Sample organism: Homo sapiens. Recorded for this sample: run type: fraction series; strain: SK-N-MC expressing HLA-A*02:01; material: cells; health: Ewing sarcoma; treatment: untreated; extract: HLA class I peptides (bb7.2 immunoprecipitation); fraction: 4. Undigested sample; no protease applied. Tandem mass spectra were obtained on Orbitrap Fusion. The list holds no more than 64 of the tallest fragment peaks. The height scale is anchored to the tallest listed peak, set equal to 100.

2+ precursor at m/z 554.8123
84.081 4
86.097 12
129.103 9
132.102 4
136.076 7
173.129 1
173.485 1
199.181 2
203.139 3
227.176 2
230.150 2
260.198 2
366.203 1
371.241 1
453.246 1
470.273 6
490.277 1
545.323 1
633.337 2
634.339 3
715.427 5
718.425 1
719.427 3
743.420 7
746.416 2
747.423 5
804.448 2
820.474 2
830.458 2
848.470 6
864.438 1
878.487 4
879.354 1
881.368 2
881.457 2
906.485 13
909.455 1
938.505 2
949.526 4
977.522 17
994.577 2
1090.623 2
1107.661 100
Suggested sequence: GIYRGPVYAL [99%]
Elemental formula: C53H81N13O13
Precursor error: +2.1 ppm
Intensity explained: 32%
Bond coverage: 5 of 9
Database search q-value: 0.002
Protein: Netrin receptor UNC5B (UNC5B, Q8IZJ1)
Observed mass: 1107.610 Da
Order taken from the database: G1-I2, Y3-R4, G5-V7
Explained peaks: 86.097: imm L/I, 132.102: y_1, 136.076: imm Y, 203.139: y_2, 366.203: y_3, 490.277: b_4, 715.427: a_7, 743.420: b_7, 878.487: a_8, 906.485: b_8, 938.505: y_8, 949.526: a_9, 977.522: b_9